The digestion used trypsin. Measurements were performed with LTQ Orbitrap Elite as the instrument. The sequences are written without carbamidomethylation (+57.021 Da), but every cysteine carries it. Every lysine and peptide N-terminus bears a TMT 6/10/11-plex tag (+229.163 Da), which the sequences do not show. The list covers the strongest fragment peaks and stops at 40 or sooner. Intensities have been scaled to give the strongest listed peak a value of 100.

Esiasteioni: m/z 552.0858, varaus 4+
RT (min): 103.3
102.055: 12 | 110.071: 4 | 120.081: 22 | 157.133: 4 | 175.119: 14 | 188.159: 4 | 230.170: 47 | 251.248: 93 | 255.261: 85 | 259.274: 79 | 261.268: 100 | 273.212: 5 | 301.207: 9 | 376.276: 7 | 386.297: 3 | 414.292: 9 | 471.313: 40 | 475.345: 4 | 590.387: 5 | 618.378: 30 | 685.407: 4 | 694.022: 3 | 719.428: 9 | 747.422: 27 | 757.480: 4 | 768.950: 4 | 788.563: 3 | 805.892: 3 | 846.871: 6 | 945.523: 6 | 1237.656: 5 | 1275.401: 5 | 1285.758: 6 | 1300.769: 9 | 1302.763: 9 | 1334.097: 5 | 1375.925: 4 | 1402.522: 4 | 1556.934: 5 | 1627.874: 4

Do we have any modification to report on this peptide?
No modification to report.

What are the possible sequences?
ALGFEPTKEELKR (very high, 99%)

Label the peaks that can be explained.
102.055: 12 [immonium E] | 110.071: 4 [n/a] | 120.081: 22 [immonium F] | 157.133: 4 [n/a] | 175.119: 14 [y1] | 188.159: 4 [n/a] | 230.170: 47 [tag ion] | 251.248: 93 [n/a] | 255.261: 85 [n/a] | 259.274: 79 [n/a] | 261.268: 100 [n/a] | 273.212: 5 [a1] | 301.207: 9 [b1] | 376.276: 7 [n/a] | 386.297: 3 [a2] | 414.292: 9 [b2] | 471.313: 40 [b3] | 475.345: 4 [n/a] | 590.387: 5 [a4] | 618.378: 30 [b4] | 685.407: 4 [EPTK internal] | 694.022: 3 [n/a] | 719.428: 9 [a5] | 747.422: 27 [b5] | 757.480: 4 [y4-NH3] | 768.950: 4 [n/a] | 788.563: 3 [n/a] | 805.892: 3 [n/a] | 846.871: 6 [n/a] | 945.523: 6 [b7] | 1237.656: 5 [n/a] | 1275.401: 5 [n/a] | 1285.758: 6 [b8-NH3] | 1300.769: 9 [n/a] | 1302.763: 9 [n/a] | 1334.097: 5 [n/a] | 1375.925: 4 [n/a] | 1402.522: 4 [n/a] | 1556.934: 5 [n/a] | 1627.874: 4 [n/a]

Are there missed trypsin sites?
Yes, 2; the enzyme did not cut after K8 and K12.

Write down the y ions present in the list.
y1.